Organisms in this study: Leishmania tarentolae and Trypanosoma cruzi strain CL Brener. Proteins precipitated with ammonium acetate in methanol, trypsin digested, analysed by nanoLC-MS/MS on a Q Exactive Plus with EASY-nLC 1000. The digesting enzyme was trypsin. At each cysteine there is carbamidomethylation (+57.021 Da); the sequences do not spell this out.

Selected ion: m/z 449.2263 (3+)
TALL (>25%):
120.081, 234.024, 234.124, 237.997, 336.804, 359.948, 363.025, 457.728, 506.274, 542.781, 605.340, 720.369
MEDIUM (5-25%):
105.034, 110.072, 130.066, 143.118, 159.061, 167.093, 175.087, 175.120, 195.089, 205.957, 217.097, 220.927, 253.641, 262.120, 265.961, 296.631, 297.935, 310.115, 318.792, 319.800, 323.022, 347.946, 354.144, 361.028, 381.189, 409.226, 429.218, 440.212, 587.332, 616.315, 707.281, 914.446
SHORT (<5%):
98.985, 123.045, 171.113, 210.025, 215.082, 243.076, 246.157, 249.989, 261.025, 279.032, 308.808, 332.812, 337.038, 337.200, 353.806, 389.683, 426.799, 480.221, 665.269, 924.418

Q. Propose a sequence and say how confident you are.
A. NFGIGHDVPYAR [very strong, 99%]

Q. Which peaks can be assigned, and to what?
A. y4 (506.274); a2 (234.124); immonium F (120.081); y6 (720.369); y5 (605.340); y8^2+ (457.728); y10^2+ (542.781); y4^2+ (253.641); y7^2+ (429.218); y3 (409.226); y1 (175.120); internal GHD (310.115); y8 (914.446); immonium H (110.072); y11^2+ (616.315); b2 (262.120); y2 (246.157)

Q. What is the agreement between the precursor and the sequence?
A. The theoretical m/z is 449.2264, which gives an error of -0.3 ppm.

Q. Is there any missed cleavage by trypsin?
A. Zero.

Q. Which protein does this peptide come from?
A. 60S ribosomal protein L7a (Tc00.1047053506401.320, Q4E3R2, Trypanosoma cruzi), residues 91 to 102; the same sequence is also encoded elsewhere (other genes: 1).